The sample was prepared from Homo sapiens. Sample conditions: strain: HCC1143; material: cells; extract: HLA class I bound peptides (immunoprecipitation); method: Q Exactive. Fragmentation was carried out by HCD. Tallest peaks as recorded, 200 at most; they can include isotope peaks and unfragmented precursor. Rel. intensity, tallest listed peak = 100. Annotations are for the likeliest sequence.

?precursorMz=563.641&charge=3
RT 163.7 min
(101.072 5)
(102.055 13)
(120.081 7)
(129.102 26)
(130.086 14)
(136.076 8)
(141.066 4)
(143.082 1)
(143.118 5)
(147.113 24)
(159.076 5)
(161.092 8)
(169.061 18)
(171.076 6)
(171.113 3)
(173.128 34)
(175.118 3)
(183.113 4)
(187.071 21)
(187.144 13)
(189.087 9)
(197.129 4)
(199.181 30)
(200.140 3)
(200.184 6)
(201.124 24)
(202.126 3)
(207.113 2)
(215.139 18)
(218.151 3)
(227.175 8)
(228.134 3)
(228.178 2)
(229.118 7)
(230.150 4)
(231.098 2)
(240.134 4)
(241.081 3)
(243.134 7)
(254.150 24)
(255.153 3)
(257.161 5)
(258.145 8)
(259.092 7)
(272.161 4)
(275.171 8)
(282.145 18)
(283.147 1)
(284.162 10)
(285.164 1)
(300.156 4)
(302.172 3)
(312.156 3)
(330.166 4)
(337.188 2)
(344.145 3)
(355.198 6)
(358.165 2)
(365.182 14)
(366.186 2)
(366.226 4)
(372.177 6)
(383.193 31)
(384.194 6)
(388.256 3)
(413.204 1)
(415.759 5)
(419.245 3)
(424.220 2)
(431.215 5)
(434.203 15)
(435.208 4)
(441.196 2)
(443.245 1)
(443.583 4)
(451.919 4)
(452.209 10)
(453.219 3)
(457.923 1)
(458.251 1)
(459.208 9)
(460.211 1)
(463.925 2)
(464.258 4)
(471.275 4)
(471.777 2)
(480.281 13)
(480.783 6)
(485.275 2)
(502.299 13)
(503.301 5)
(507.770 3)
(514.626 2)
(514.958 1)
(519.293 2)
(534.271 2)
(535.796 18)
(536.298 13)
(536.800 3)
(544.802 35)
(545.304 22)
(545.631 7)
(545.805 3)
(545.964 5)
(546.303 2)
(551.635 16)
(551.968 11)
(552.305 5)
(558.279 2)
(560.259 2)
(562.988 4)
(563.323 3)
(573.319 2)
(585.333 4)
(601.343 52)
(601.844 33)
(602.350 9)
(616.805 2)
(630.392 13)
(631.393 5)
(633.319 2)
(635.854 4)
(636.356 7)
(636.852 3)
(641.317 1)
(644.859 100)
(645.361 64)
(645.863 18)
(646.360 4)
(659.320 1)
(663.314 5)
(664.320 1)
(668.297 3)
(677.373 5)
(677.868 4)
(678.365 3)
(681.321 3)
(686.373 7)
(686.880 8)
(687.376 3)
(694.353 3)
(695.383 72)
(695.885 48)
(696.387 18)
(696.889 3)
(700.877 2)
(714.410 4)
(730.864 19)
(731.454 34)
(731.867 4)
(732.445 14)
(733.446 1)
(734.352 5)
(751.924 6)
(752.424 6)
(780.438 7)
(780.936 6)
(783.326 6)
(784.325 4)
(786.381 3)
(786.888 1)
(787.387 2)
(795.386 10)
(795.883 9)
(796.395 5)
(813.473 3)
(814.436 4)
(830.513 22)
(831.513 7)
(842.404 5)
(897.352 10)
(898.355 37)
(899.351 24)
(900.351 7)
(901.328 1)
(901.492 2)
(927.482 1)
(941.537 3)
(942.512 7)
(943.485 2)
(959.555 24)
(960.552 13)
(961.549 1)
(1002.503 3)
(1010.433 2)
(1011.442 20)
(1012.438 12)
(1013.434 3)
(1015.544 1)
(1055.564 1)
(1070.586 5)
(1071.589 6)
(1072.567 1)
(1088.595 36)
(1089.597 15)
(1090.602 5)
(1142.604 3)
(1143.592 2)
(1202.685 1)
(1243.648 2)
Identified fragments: 644.86 is y11++; 695.38 is y12++; 645.36 is y11++ 13C; 601.34 is y10++; 695.89 is y12++ 13C; 1088.60 is y9; 544.80 is y9++; 173.13 is internal-SI-CO; 601.84 is y10++ 13C; 383.19 is b4-H2O; 129.10 is y1-H2O; 959.56 is y8; 201.12 is internal-SI; 147.11 is y1; 545.30 is y9++ 13C; 830.51 is y7; 187.07 is b2; 535.80 is y9-H2O++; 645.86 is y11++ 13C2; 169.06 is b2-H2O; 215.14 is internal-LT; 696.39 is y12++ 13C2; 282.15 is b3-H2O; 1089.60 is y9 13C; 130.09 is y1-NH3; 960.55 is y8 13C; 502.30 is y4; 536.30 is y9-H2O++ 13C; 102.06 is a1; 187.14 is internal-LT-CO; 480.28 is y8++; 630.39 is y5; 284.16 is internal-LTS-H2O; 602.35 is y10++ 13C2; 189.09 is internal-TS; 459.21 is internal-SIEE; 258.15 is y2-NH3; 275.17 is y2; 686.88 is y12-NH3++; 161.09 is internal-TS-CO; 831.51 is y7 13C; 780.44 is y14++; 229.12 is internal-EV; 686.37 is y12-H2O++; 259.09 is internal-EE; 243.13 is internal-IE; 751.92 is y13++; 384.19 is b4-H2O 13C; 171.08 is internal-TS-H2O; 372.18 is internal-IEE; 1071.59 is y9-H2O 13C; 780.94 is y14++ 13C; 480.78 is y8++ 13C; 752.42 is y13++ 13C; 1090.60 is y9 13C2; 503.30 is y4 13C; 101.07 is immonium Q; 415.76 is y7++; 631.39 is y5 13C; 431.22 is internal-TSIE; 143.12 is internal-GL-CO; 159.08 is a2; 1070.59 is y9-H2O; 257.16 is y2-H2O; 300.16 is b3; 330.17 is internal-SIE; 272.16 is a3; 714.41 is y6-NH3; 646.36 is y11++ 13C3; 366.23 is y6++; 635.85 is y11-H2O++; 471.28 is y8-H2O++; 230.15 is internal-TK; 183.11 is internal-SI-H2O; 197.13 is internal-LT-H2O; 388.26 is y3; 545.81 is y9++ 13C2; 687.38 is y12-NH3++ 13C; 941.54 is y8-H2O; 302.17 is internal-LTS; 813.47 is y7-NH3; 228.13 is internal-NL; 696.89 is y12++ 13C3; 171.11 is internal-GL; 536.80 is y9-H2O++ 13C2; 200.14 is internal-NL-CO; 202.13 is internal-SI 13C; 241.08 is internal-EE-H2O; 312.16 is internal-SIE-H2O; 231.10 is internal-EE-CO; 463.93 is y12+++; 485.28 is y4-NH3; 471.78 is y8-H2O++ 13C; 546.30 is y9++ 13C3; 961.55 is y8 13C2; 460.21 is internal-SIEE 13C; 285.16 is internal-LTS-H2O 13C; 283.15 is b3-H2O 13C
Shortlist: {"EGLTSIEEVTKNLQK": "99%"}
Chemical formula: C72H125N19O27
Calculated monoisotopic mass: 1687.8992 Da
Bonds covered: 14 of 14
Source protein: Plectin (PLEC, Q15149)
Location: 4050-4064
Measured neutral mass: 1687.901 Da